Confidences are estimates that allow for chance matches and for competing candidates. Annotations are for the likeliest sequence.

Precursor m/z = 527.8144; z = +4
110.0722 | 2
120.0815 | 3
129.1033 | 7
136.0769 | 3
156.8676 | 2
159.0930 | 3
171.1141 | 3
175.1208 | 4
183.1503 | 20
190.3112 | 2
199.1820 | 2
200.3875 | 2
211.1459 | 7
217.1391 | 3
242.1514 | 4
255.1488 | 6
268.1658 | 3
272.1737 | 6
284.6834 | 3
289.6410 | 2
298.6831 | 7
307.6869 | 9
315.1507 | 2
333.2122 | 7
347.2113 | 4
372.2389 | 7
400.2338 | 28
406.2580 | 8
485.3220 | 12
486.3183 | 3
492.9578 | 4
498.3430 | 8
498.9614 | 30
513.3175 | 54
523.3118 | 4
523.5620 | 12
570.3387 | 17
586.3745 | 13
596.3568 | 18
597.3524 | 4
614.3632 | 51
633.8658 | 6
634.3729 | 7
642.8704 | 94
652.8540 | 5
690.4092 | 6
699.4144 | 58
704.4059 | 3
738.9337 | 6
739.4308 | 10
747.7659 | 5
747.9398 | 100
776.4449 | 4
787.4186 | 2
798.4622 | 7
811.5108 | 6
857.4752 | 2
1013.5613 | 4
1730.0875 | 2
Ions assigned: 175.1208 = y1 | 272.1737 = y2 | 498.3430 = y4 | 857.4752 = y7 | 642.8704 = y11^2 | 699.4144 = y12^2 | 747.9398 = y13^2 | 498.9614 = y13^3 | 798.4622 = y14^2 | 570.3387 = y15^3 | 400.2338 = b4 | 513.3175 = b5 | 614.3632 = b6 | 307.6869 = b6^2 | 255.1488 = y2-17 | 633.8658 = y11-18^2 | 690.4092 = y12-18^2 | 738.9337 = y13-18^2 | 739.4308 = y13-17^2 | 596.3568 = b6-18 | 298.6831 = b6-18^2 | 347.2113 = b7-18^2 | 372.2389 = a4 | 485.3220 = a5 | 586.3745 = a6 | 523.3118 = precursor-18^4 | 523.5620 = precursor-17^4 | 171.1141 = internal LG | 183.1503 = internal PL-28 | 211.1459 = internal PL | 268.1658 = internal PLG | 634.3729 = y11-18^2 M+1
Peptide call: RGSVLTPLGTLRETELLPR (confidence 0.99)
Modified residues: none; Chemical formula: C92H162N28O28; Theoretical neutral mass: 2107.2113 Da; Mass error: +8.1 ppm; Intensity explained: 86%; Bond coverage: 9 of 18; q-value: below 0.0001

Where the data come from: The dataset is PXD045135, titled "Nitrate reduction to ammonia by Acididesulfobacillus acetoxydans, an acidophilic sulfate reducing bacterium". Sample organism: Acididesulfobacillus acetoxydans. The sample: strain: DSM 29876; material: cells; medium: anoxic basal medium with glycerol and yeast extract; time: mid-exponential phase; treatment: sulfate as electron acceptor (20 mM sulfate). Cleavage enzyme: trypsin. MS2 spectra: HCD, acquired on Orbitrap Exploris 480.